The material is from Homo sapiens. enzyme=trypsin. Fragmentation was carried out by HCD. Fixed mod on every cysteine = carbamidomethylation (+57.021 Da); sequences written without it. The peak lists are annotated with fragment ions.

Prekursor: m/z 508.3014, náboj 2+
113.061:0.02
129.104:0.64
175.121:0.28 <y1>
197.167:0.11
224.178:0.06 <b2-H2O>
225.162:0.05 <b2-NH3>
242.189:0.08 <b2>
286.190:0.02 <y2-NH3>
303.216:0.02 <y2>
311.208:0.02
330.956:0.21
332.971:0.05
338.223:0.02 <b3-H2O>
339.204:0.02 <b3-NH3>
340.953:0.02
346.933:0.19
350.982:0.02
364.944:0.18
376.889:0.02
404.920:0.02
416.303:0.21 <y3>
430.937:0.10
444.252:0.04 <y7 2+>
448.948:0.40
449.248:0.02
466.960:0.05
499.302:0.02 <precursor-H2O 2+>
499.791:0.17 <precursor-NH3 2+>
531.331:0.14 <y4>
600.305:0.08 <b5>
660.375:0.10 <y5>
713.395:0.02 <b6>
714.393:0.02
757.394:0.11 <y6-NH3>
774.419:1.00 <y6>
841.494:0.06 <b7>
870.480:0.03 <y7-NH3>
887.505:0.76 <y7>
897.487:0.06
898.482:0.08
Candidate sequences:
* KLNEDLKR [99%]
Chemical formula: C43H78N14O14; Precursor mass error: +6.0 ppm; Matched intensity: 60%; Cleavages seen: 7 of 7; Source protein: Leucine-rich repeat-containing protein 39 (LRRC39, Q96DD0); Location: 24-31; Organism: Homo sapiens